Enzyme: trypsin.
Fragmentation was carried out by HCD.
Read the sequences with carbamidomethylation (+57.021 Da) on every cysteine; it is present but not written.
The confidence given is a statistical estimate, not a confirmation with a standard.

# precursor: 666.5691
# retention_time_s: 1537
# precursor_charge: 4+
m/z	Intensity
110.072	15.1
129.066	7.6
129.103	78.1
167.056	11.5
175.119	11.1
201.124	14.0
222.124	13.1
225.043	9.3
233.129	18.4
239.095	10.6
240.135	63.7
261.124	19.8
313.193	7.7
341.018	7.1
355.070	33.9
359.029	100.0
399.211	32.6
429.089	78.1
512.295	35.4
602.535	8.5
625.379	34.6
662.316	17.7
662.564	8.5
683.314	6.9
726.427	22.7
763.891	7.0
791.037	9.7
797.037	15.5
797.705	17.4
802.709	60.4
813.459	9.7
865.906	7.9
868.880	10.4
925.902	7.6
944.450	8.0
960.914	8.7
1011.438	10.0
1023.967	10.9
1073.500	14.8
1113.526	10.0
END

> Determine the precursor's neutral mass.
2662.247 Da, calculated as (m/z − 1.00728) × 4.

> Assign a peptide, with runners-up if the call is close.
EKPYVCGVCGHSFSQNSTLISHR [99%]

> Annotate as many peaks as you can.
110.072 = H immonium, 175.119 = y(1), 201.124 = internal IS, 233.129 = internal PY-CO, 240.135 = b(2)-H2O, 261.124 = internal PY, 313.193 = y(5)^2+, 399.211 = y(3), 512.295 = y(4), 625.379 = y(5), 662.316 = p-NH3^4+, 662.564 = p-NH3^4+ isotope, 726.427 = y(6), 802.709 = y(21)^3+, 813.459 = y(7), 865.906 = y(15)^2+, 868.880 = b(15)^2+, 925.902 = b(16)^2+, 960.914 = b(17)-NH3^2+, 1011.438 = b(18)-NH3^2+, 1023.967 = y(18)^2+, 1073.500 = y(19)^2+

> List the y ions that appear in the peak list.
y1, y3, y4, y5, y6, y7, y15, y18, y19 and y21.